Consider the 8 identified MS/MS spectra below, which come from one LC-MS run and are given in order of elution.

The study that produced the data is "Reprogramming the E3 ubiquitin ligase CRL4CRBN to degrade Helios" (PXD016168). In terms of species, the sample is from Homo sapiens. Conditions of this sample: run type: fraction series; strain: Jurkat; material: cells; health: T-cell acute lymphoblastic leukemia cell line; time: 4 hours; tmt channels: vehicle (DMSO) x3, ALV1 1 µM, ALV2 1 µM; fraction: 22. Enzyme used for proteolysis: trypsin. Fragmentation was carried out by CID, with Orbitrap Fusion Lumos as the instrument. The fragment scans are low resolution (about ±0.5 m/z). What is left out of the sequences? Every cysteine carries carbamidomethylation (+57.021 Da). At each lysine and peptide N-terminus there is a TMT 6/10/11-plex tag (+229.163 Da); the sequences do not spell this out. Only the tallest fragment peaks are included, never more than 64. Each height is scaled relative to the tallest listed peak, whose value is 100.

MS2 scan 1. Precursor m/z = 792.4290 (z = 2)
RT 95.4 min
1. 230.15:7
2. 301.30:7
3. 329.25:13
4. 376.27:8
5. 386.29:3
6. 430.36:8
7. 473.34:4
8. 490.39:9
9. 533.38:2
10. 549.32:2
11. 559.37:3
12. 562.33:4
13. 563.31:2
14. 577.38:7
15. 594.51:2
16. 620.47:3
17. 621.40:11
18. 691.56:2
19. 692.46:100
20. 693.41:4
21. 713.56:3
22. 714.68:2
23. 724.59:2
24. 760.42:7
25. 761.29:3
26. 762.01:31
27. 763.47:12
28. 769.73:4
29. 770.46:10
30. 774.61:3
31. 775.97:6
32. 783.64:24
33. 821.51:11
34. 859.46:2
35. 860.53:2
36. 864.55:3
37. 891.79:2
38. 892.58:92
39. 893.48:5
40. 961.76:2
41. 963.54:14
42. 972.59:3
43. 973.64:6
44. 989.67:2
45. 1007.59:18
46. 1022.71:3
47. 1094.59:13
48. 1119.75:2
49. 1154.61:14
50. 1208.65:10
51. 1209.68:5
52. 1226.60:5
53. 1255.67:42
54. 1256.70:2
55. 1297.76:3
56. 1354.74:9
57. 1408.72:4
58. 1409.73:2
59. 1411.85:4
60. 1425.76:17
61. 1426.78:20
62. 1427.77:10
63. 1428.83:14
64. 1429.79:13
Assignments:
- y_1 +K, 376.27
- y_2 +N, 490.39
- y_3 +M, 621.40
- y_5 +EA, 821.51
- y_6 +A, 892.58
- y_7 +D, 1007.59
- y_8 +F, 1154.61
- y_9 +T, 1255.67
- b_1 +V, 329.25
- b_2 +T, 430.36
- b_3 +F, 577.38
- b_5 +DA, 763.47
- b_7 +EA, 963.54
- b_8 +M, 1094.59
- b_9 +N, 1208.65
- y_2-NH3, 473.34
- y_7-H2O, 989.67
- b_3-H2O, 559.37
- a_1, 301.30
- a_3, 549.32
- a_6, 864.55
- y_4 or b_4, 692.46
- precursor-H2O(2+), 783.64
- y_6 isotope, 893.48
- b_9 isotope, 1209.68
- y_9 isotope, 1256.70
Proposed peptide: VTFDAEAMNK, 0.99

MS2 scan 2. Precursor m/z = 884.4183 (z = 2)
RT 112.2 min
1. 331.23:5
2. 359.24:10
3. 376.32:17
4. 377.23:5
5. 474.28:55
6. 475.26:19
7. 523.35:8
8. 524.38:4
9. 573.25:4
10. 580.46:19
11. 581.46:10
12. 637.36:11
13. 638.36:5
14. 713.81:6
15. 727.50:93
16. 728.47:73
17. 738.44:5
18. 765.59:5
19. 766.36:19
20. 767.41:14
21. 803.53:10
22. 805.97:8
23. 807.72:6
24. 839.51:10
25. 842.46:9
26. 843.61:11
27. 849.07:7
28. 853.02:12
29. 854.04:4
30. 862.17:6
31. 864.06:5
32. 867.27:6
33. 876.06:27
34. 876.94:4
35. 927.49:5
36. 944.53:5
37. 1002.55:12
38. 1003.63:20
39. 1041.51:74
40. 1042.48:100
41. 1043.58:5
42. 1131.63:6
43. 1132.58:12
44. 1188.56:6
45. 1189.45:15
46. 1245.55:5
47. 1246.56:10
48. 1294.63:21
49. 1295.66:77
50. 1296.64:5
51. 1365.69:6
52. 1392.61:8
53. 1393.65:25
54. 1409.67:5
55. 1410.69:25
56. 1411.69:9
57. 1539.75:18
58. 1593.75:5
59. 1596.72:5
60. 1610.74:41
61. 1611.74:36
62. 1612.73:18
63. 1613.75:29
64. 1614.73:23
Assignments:
- y_1 +K, 376.32
- y_2 +F, 523.35
- y_3 +G, 580.46
- y_4 +F, 727.50
- y_5 +D, 842.46
- y_6 +C, 1002.55
- y_7 +E, 1131.63
- y_8 +Y, 1294.63
- y_9 +D, 1409.67
- b_1 +E, 359.24
- b_2 +D, 474.28
- b_3 +Y, 637.36
- b_4 +E, 766.36
- b_6 +CD, 1041.51
- b_7 +F, 1188.56
- b_8 +G, 1245.55
- a_1, 331.23
- a_4, 738.44
- y_1 isotope, 377.23
- b_2 isotope, 475.26
- y_2 isotope, 524.38
- b_3 isotope, 638.36
Proposed peptide: EDYECDFGFK, 0.99

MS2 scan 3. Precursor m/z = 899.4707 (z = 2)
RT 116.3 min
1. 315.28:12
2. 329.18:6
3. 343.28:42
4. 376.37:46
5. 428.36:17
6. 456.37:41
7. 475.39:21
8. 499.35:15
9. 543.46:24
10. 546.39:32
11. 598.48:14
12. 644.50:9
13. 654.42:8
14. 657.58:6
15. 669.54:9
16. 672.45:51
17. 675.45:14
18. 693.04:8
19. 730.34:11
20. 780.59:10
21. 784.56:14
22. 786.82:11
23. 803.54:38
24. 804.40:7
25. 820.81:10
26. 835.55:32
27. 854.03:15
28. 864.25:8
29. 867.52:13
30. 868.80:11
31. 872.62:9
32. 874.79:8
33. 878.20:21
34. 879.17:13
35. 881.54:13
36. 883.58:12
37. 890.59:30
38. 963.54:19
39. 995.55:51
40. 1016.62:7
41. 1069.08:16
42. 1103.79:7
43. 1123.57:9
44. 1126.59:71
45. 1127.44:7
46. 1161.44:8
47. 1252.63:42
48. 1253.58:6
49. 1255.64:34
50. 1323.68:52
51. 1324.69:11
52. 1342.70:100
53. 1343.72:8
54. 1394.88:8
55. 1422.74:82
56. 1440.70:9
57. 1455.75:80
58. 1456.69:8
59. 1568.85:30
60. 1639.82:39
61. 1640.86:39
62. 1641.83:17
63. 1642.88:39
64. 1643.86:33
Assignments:
- y_1 +K, 376.37
- y_2 +V, 475.39
- y_3 +A, 546.39
- y_4 +E, 675.45
- y_5 +C, 835.55
- y_6 +C, 995.55
- y_7 +M, 1126.59
- y_8 +E, 1255.64
- y_9 +S, 1342.70
- y_10 +I, 1455.75
- b_1 +L, 343.28
- b_2 +I, 456.37
- b_3 +S, 543.46
- b_4 +E, 672.45
- b_5 +M, 803.54
- b_6 +C, 963.54
- b_7 +C, 1123.57
- b_8 +E, 1252.63
- b_9 +A, 1323.68
- b_10 +V, 1422.74
- y_4-H2O, 657.58
- b_4-H2O, 654.42
- a_1, 315.28
- a_2, 428.36
- a_4, 644.50
- precursor-H2O(2+), 890.59
- b_5 isotope, 804.40
- y_7 isotope, 1127.44
- b_8 isotope, 1253.58
- y_9 isotope, 1343.72
- y_10 isotope, 1456.69
Proposed peptide: LISEMCCEAVK, 0.99

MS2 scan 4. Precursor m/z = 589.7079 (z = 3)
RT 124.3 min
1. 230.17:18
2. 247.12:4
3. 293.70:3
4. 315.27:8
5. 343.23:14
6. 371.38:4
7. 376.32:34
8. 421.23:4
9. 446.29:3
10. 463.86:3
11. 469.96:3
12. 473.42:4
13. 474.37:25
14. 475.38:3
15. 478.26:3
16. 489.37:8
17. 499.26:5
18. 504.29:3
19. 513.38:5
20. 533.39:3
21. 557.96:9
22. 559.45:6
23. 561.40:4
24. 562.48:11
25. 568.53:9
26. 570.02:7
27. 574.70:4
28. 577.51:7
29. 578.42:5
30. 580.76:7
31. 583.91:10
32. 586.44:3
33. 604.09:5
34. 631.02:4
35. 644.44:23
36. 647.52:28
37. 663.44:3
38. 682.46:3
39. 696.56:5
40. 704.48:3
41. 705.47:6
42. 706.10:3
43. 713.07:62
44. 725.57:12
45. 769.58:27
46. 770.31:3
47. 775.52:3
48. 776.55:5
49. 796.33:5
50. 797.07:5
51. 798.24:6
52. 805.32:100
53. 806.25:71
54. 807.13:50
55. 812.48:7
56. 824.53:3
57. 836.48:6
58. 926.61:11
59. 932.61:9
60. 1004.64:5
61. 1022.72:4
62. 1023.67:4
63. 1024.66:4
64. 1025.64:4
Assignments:
- y_1 +K, 376.32
- y_2 +L, 489.37
- y_3 +P, 586.44
- y_8(2+), 562.48
- y_10(2+) +LG, 647.52
- y_11(2+) +M, 713.07
- b_2 +LM, 474.37
- b_4 +LG, 644.44
- b_6 +PA, 812.48
- b_7 +N, 926.61
- b_7(2+), 463.86
- b_8 +V, 1025.64
- b_11(2+) +RPL, 696.56
- y_3-H2O, 568.53
- y_4-NH3, 725.57
- a_1, 315.27
- a_2, 446.29
- a_3, 559.45
- b_1 or y_7(3+), 343.23
- precursor-H2O(3+), 583.91
- b_2 isotope, 475.38
Proposed peptide: LMLGPANVRPLK, 0.99

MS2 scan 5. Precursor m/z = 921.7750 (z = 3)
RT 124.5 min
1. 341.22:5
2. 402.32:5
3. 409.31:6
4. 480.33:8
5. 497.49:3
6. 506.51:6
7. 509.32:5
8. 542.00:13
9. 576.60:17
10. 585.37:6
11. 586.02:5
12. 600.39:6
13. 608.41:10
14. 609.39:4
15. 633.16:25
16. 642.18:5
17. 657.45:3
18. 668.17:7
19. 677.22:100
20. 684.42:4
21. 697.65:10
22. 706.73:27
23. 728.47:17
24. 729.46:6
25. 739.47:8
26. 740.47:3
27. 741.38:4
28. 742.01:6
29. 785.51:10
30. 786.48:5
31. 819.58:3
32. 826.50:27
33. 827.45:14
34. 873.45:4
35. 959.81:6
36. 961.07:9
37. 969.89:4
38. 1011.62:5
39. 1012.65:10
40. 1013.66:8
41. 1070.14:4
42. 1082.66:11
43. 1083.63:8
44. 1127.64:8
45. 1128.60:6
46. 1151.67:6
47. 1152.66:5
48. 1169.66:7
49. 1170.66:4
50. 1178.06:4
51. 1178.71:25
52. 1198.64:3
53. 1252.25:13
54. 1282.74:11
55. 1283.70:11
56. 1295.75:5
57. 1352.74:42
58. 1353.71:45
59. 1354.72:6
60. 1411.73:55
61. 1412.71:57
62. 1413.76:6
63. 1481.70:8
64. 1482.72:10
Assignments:
- y_3 +FSR, 409.31
- y_4 +A, 480.33
- y_5 +Q, 608.41
- y_6 +M, 739.47
- y_7 +S, 826.50
- y_9 +SV, 1012.65
- y_10 +D, 1127.64
- y_11 +A, 1198.64
- y_13 +PG, 1352.74
- y_13(2+), 677.22
- y_14 +E, 1481.70
- y_14(2+), 741.38
- b_2 +GD, 402.32
- b_4 +PT, 600.39
- b_5 +G, 657.45
- b_6 +A, 728.47
- b_7 +G, 785.51
- b_9 +PE, 1011.62
- b_10 +A, 1082.66
- b_10(2+), 542.00
- b_11 +S, 1169.66
- b_12 +L, 1282.74
- b_13 +E, 1411.73
- b_13(2+), 706.73
- b_23(2+), 1178.06
- b_11-H2O, 1151.67
- b_13-H2O(2+), 697.65
- y_5 isotope, 609.39
- b_6 isotope, 729.46
- y_6 isotope, 740.47
- b_7 isotope, 786.48
- y_7 isotope, 827.45
- y_9 isotope, 1013.66
- b_10 isotope, 1083.63
- y_10 isotope, 1128.60
- b_11-H2O isotope, 1152.66
- b_11 isotope, 1170.66
- b_12 isotope, 1283.70
- b_13 isotope, 1412.71
Proposed peptide: GDPTGAGPEASLEPGADSVSMQAFSR, 0.99

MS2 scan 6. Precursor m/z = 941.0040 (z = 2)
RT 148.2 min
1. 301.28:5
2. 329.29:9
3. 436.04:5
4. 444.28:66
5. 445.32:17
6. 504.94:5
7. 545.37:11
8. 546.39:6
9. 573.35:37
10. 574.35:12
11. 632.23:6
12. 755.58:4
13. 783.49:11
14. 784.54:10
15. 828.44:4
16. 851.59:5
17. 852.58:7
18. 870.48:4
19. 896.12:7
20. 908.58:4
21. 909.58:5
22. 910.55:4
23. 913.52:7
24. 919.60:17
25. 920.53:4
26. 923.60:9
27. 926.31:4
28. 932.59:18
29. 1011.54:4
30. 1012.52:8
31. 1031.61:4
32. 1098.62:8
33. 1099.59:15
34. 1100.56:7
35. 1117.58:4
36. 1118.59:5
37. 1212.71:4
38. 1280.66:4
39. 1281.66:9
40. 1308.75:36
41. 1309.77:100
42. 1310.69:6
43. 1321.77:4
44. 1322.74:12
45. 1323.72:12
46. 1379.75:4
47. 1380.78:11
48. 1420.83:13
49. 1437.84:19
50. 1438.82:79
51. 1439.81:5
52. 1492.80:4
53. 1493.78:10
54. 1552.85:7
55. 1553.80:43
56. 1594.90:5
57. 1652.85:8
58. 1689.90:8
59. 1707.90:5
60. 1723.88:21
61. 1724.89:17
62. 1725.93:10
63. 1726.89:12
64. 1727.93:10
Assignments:
- y_7, 851.59
- y_8 +C, 1011.54
- y_9 +S, 1098.62
- y_11 +PL, 1308.75
- y_12 +E, 1437.84
- y_13 +D, 1552.85
- b_1 +V, 329.29
- b_2 +D, 444.28
- b_3 +E, 573.35
- b_5 +PL, 783.49
- b_6 +S, 870.48
- b_8 +CS, 1117.58
- b_9 +Y, 1280.66
- b_10 +V, 1379.75
- b_11 +L, 1492.80
- y_12-NH3, 1420.83
- b_6-H2O, 852.58
- b_7-H2O, 1012.52
- b_8-H2O, 1099.59
- b_13-NH3, 1689.90
- a_1, 301.28
- a_3, 545.37
- a_5, 755.58
- b_2 isotope, 445.32
- b_3 isotope, 574.35
Proposed peptide: VDEPLSCSYVLTIR, 0.99

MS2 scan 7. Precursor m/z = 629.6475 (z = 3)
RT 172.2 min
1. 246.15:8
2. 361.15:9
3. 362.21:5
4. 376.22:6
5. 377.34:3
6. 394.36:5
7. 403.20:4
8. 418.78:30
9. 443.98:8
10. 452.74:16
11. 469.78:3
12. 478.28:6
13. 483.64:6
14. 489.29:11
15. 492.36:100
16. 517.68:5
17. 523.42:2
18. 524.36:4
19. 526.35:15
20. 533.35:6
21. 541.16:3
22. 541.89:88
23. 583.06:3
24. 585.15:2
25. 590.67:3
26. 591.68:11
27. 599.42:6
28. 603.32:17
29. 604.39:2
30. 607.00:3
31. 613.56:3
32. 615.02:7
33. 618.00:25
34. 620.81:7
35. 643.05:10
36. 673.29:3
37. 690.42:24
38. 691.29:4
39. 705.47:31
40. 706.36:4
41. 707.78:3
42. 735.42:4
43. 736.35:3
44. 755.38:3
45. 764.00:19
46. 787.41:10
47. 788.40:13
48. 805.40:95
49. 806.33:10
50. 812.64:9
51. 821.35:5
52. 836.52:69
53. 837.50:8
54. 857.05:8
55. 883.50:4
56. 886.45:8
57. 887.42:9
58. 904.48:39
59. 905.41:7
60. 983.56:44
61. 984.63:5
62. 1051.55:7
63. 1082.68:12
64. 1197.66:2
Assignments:
- y_2 +AR, 246.15
- y_3 +D, 361.15
- y_4 +Q, 489.29
- y_5 +N, 603.32
- y_6 +S, 690.42
- y_7 +D, 805.40
- y_7(2+), 403.20
- y_8 +V, 904.48
- y_8(2+), 452.74
- y_9 +F, 1051.55
- y_9(2+), 526.35
- y_10(2+) +M, 591.68
- b_2 +TF, 478.28
- b_5 +LNM, 836.52
- b_5(2+), 418.78
- b_6 +F, 983.56
- b_6(2+), 492.36
- b_7 +V, 1082.68
- b_7(2+), 541.89
- b_8 +D, 1197.66
- b_8(2+), 599.42
- b_9(2+) +S, 643.05
- b_11(2+) +NQ, 764.00
- b_12(2+) +D, 821.35
- b_13(2+) +A, 857.05
- y_7-H2O, 787.41
- y_7-NH3, 788.40
- y_8-H2O, 886.45
- y_8-NH3, 887.42
- y_8-H2O(2+), 443.98
- b_12-H2O(2+), 812.64
- b_4 or y_12(2+), 705.47
- y_5 isotope, 604.39
- y_6 isotope, 691.29
- y_7 isotope, 806.33
- b_5 isotope, 837.50
- y_8 isotope, 905.41
- b_6 isotope, 984.63
Proposed peptide: TFLNMFVDSNQDAR, 0.99

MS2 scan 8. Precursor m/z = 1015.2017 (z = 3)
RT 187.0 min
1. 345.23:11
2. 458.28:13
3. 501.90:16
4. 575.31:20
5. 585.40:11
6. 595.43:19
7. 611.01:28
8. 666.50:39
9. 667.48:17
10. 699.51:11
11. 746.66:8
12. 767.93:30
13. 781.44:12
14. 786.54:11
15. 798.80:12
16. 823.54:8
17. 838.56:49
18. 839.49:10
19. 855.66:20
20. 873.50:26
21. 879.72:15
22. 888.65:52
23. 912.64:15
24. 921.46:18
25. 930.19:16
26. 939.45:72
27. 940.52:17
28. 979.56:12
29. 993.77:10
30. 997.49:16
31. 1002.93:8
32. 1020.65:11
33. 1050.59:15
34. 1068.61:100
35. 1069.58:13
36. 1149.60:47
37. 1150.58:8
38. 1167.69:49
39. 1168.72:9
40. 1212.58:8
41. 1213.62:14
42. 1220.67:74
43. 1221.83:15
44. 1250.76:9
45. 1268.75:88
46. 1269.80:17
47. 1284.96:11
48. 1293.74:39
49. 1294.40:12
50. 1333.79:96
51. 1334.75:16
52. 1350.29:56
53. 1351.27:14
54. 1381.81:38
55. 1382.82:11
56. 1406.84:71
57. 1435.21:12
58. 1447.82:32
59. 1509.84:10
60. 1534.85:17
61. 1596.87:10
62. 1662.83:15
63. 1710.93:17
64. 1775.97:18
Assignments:
- y_3 +IGR, 345.23
- y_4 +I, 458.28
- y_5 +H, 595.43
- y_6 +A, 666.50
- y_7 +D, 781.44
- y_8 +G, 838.56
- y_10 +ET, 1068.61
- y_11 +V, 1167.69
- y_12 +T, 1268.75
- y_13 +L, 1381.81
- y_14 +Q, 1509.84
- y_15 +S, 1596.87
- y_15(2+), 798.80
- y_16 +N, 1710.93
- y_17(2+) +I, 912.64
- b_3 +LLE, 585.40
- b_4 +N, 699.51
- b_5 +S, 786.54
- b_6 +S, 873.50
- b_7 +F, 1020.65
- b_8 +E, 1149.60
- b_9 +A, 1220.67
- b_9(2+), 611.01
- b_10 +I, 1333.79
- b_11 +N, 1447.82
- b_12 +S, 1534.85
- b_12(2+), 767.93
- b_13 +Q, 1662.83
- b_14 +L, 1775.97
- b_14(2+), 888.65
- b_22(2+), 1293.74
- b_23(2+) +I, 1350.29
- b_24(2+) +I, 1406.84
- b_25(2+) +G, 1435.21
- y_9-H2O, 921.46
- y_10-H2O, 1050.59
- y_12-H2O, 1250.76
- y_14-H2O(2+), 746.66
- b_14-H2O(2+), 879.72
- b_15-H2O(2+), 930.19
- b_16-H2O(2+), 979.56
- y_9 or b_15(2+), 939.45
- y_6 isotope, 667.48
- y_8 isotope, 839.49
- y_10 isotope, 1069.58
- y_11 isotope, 1168.72
- b_9 isotope, 1221.83
- y_12 isotope, 1269.80
- b_10 isotope, 1334.75
- y_13 isotope, 1382.82
Proposed peptide: LLENSSFEAINSQLTVETGDAHIIGR, 0.99